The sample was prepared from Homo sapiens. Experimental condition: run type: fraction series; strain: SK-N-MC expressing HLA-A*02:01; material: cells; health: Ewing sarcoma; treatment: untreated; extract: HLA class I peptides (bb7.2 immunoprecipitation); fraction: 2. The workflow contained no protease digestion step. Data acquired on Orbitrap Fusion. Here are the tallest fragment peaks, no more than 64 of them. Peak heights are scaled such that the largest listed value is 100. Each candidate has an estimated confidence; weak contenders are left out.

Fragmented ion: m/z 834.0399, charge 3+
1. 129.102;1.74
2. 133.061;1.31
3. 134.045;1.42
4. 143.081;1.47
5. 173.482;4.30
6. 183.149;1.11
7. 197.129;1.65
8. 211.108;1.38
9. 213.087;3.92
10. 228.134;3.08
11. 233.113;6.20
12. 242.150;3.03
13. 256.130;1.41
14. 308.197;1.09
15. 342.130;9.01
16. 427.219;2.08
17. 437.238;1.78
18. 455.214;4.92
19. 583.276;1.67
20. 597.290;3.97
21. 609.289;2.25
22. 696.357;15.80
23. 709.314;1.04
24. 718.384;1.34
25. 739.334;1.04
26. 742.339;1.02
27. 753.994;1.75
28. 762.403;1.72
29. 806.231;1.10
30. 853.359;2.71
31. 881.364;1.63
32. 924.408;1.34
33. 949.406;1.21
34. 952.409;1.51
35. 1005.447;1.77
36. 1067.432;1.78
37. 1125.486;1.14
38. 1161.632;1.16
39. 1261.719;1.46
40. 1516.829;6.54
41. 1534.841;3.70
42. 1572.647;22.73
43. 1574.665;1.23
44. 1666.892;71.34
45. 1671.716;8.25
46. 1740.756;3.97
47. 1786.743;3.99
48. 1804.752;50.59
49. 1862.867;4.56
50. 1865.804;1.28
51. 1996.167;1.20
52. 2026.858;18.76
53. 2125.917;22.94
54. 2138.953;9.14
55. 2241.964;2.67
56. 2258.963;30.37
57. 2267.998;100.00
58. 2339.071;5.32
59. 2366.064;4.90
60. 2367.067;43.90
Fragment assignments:
| m/z | ion |
|---|---|
| 2267.998 | b21 |
| 1804.752 | y16 |
| 2367.067 | b22 |
| 2258.963 | y20 |
| 696.357 | b7 |
| 2138.953 | b20 |
| 342.130 | internal PDE |
| 233.113 | y2 |
| 2339.071 | a22 |
| 455.214 | internal PDEI |
| 1862.867 | b18 |
| 1786.743 | y16-H2O |
| 1740.756 | y16-CH4SO |
| 213.087 | internal PD |
| 242.150 | b3 |
| 609.289 | internal PPLEGD |
| 1067.432 | y9 |
| 437.238 | internal EIPP |
| 583.276 | b6 |
| 197.129 | internal VP |
| 881.364 | y7 |
| 952.409 | y8 |
| 143.081 | b2 |
| 134.045 | y1 |
| 308.197 | internal IPP |
ID: AAVPDEIPPLEGDEDASRM[Oxidation]EEVD, 99%
PTMs: oxidation on M19
Error: +0.8 ppm
Share of listed intensity explained: 60%
Bond coverage: 11 of 22
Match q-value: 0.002
Taxon: Homo sapiens
Observed mass: 2499.098 Da
Residues whose order the peaks leave open: P4-E6, P8-E14, S17-R18, M19-E20